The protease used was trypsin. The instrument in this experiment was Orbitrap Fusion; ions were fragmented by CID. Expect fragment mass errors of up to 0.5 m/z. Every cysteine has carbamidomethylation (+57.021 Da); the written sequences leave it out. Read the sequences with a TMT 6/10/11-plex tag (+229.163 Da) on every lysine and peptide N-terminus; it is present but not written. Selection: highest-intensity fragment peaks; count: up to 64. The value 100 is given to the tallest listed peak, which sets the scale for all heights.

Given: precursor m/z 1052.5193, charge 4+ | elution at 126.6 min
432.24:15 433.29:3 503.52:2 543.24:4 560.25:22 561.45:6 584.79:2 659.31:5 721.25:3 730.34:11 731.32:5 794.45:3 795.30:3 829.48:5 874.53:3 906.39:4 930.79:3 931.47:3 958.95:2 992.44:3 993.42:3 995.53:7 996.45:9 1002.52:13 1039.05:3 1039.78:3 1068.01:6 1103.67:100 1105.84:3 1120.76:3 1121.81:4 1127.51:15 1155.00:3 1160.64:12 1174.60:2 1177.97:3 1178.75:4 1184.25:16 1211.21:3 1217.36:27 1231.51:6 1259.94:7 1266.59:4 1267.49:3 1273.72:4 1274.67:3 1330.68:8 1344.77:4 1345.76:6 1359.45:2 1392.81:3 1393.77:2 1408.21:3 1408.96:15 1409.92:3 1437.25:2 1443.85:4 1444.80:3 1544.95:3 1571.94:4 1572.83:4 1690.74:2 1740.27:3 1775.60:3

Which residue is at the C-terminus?
Arginine (R)

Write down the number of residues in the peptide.
Number of residues: 37.

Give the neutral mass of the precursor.
4206.048 Da, where the mass equals 4 times (m/z − 1.00728).

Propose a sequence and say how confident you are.
TIHPLDVYTNGFCLESGAPGTAQGVGSQQYVAVQPCR - 0.99

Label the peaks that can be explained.
432.24 -> y3, 433.29 -> y3 iso1, 543.24 -> y4-NH3, 560.25 -> y4, 561.45 -> y4 iso1, 584.79 -> b8²⁺, 659.31 -> y5, 730.34 -> y6, 731.32 -> y6 iso1, 794.45 -> b12²⁺, 829.48 -> y7, 906.39 -> b6, 992.44 -> y8, 995.53 -> b15²⁺, 1039.05 -> b16²⁺, 1392.81 -> y12, 1393.77 -> y12 iso1, 1408.21 -> b25²⁺

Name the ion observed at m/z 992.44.
The ion y8 gives the peak at m/z 992.44; it corresponds to the last 8 residues (YVAVQPCR), charge 1+.

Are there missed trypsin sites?
No missed cleavages.

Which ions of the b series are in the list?
b6, b8, b12, b15, b16 and b25.